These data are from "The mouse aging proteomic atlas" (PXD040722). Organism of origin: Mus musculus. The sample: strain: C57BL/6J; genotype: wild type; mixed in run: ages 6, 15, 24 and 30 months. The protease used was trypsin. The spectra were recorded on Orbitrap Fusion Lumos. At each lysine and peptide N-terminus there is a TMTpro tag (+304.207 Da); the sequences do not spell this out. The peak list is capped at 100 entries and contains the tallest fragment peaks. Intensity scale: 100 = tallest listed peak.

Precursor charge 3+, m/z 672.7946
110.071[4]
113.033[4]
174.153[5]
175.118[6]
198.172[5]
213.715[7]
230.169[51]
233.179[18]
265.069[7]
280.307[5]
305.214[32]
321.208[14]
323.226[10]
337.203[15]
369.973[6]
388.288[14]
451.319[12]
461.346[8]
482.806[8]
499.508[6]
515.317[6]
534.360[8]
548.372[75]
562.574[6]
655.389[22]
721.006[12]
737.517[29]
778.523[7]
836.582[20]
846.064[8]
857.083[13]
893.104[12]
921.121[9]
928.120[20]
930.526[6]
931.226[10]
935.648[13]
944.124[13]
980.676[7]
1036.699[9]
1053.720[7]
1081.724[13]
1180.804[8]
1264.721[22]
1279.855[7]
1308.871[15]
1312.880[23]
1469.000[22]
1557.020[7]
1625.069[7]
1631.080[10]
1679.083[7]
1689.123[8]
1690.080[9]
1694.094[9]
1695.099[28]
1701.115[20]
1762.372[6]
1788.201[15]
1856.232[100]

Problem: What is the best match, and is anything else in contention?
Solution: KVVTKPK (confidence 99%)

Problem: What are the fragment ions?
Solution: 305.214 (intact tag) | 451.319 (y1) | 548.372 (y2) | 737.517 (b1) | 836.582 (b2) | 935.648 (b3) | 980.676 (y3) | 1036.699 (b4) | 1081.724 (y4) | 1180.804 (y5) | 1279.855 (y6) | 1469.000 (b5)

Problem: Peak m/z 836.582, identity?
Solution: You are looking at b2 at m/z 836.582, which corresponds to the first 2 residues (KV), charge 1+.